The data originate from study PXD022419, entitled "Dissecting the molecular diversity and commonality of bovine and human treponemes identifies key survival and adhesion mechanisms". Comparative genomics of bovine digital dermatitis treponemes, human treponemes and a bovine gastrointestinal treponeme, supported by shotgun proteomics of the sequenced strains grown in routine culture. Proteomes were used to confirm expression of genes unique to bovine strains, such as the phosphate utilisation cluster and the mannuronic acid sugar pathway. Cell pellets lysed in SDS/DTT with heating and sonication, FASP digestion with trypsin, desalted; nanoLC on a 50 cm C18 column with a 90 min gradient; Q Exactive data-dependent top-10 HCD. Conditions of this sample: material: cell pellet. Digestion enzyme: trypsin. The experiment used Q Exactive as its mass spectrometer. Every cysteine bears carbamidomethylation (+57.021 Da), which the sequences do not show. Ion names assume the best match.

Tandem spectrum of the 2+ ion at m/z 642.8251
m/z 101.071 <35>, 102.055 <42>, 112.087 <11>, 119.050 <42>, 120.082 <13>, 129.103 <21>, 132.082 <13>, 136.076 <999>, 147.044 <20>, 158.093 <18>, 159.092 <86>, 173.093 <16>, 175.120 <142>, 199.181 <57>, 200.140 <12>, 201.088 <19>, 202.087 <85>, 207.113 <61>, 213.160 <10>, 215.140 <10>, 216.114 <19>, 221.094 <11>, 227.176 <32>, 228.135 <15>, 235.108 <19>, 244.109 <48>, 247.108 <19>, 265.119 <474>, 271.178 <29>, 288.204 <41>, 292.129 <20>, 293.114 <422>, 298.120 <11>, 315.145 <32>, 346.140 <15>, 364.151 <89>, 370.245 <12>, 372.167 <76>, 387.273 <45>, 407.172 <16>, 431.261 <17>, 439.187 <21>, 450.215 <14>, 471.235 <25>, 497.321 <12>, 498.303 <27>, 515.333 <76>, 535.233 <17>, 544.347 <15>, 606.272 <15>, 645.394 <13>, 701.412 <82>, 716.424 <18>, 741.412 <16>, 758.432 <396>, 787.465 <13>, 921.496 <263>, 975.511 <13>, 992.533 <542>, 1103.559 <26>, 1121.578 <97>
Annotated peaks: 175.120: y1 | 288.204: y2 | 387.273: y3 | 515.333: y4 | 701.412: y5 | 758.432: y6 | 921.496: y7 | 992.533: y8 | 1121.578: y9 | 293.114: b2 | 364.151: b3 | 158.093: y1-NH3 | 271.178: y2-NH3 | 370.245: y3-NH3 | 497.321: y4-H2O | 498.303: y4-NH3 | 741.412: y6-NH3 | 975.511: y8-NH3 | 1103.559: y9-H2O | 346.140: b3-H2O | 265.119: a2 | 173.093: EA-CO internal | 200.140: QV-CO internal | 201.088: EA internal | 207.113: AY-CO internal | 213.160: VL internal | 216.114: GW-CO internal | 221.094: YG internal | 228.135: QV internal | 235.108: AY internal | 244.109: GW internal | 292.129: AYG internal | 315.145: WQ internal | 372.167: GWQ internal | 407.172: YGW internal | 471.235: GWQV internal | 535.233: YGWQ internal | 101.071: immonium Q | 102.055: immonium E | 112.087: immonium R-NH3 | 136.076: immonium Y | 159.092: immonium W
Rank 1: YEAYGWQVLR
Chance of being right: 99%
Mods: none | Calculated mass: 1283.6299 Da | Error: +4.5 ppm | Explained intensity: 91% | Bonds covered: 9 of 9 | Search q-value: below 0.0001 | Observed mass: 1283.636 Da